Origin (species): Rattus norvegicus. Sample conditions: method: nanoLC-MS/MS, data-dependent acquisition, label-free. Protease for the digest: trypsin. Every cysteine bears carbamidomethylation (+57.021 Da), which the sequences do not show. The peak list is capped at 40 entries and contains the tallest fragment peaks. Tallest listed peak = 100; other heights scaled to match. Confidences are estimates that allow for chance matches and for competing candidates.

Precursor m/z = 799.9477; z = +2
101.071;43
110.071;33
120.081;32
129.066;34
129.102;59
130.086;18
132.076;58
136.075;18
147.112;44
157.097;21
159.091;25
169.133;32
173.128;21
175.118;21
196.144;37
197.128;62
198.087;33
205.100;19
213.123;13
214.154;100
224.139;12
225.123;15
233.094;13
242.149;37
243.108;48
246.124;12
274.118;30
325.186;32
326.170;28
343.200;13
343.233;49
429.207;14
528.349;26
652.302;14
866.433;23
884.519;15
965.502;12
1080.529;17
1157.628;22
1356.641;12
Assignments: 101.071 [a_1], 129.102 [y_1-H2O], 130.086 [y_1-NH3], 147.112 [y_1], 159.091 [W immonium], 169.133 [int PV-CO], 197.128 [int PV], 214.154 [a_2], 224.139 [b_2-H2O], 225.123 [b_2-NH3], 242.149 [b_2], 246.124 [int SW-CO], 274.118 [int SW], 325.186 [b_3-H2O], 326.170 [b_3-NH3], 343.200 [b_3], 343.233 [y_3], 429.207 [int QDGK], 528.349 [y_5], 884.519 [y_8], 1157.628 [y_10]
Likeliest peptide: QITVSWLQDGKPVK
Estimated probability: 0.99
PTMs: none | Chemical formula: C73H119N19O21 | Calculated monoisotopic mass: 1597.8828 Da | Cleavages seen: 7 of 13 | Measured neutral mass: 1597.881 Da | Order not shown by the fragments: Q1-I2, S5-W6, L7-D9, G10-K11, P12-V13